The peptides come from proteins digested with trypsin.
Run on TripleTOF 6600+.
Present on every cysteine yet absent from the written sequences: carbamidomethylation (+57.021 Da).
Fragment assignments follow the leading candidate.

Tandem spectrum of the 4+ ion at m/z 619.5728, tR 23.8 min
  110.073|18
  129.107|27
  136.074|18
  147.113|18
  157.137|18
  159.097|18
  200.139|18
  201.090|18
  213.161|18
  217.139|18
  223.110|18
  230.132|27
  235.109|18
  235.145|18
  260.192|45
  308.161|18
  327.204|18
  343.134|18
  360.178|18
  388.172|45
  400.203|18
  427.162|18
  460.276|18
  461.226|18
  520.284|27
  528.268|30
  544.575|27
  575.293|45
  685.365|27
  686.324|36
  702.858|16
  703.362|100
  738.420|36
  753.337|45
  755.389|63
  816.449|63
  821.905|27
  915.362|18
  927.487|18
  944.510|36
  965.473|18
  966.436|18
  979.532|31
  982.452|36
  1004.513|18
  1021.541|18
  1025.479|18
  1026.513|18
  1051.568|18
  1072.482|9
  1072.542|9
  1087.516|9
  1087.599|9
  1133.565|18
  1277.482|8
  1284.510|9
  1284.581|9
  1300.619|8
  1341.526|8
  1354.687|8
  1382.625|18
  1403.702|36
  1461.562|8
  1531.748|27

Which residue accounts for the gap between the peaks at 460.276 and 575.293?
Taking the difference yields 115.017, in agreement with aspartate (D), residue mass 115.027.

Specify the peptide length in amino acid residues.
21 residues.

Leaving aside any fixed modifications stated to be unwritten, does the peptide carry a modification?
No, there is none to report.

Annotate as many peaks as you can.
{"110.073": "Imm-H", "136.074": "Imm-Y", "147.113": "y1", "235.145": "a2", "260.192": "y2", "400.203": "b3", "460.276": "y4", "528.268": "y9-NH3^2", "575.293": "y5", "685.365": "y6-H2O", "686.324": "y6-NH3", "703.362": "y6", "755.389": "b7", "816.449": "y7", "821.905": "b14-NH3^2", "927.487": "y8-NH3", "944.510": "y8", "1403.702": "b12", "1531.748": "b13"}

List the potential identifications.
YVHQGGIKPFFEQQIQDAEIK (0.99)

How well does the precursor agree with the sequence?
The theoretical m/z is 619.5721, which gives an error of +1.1 ppm.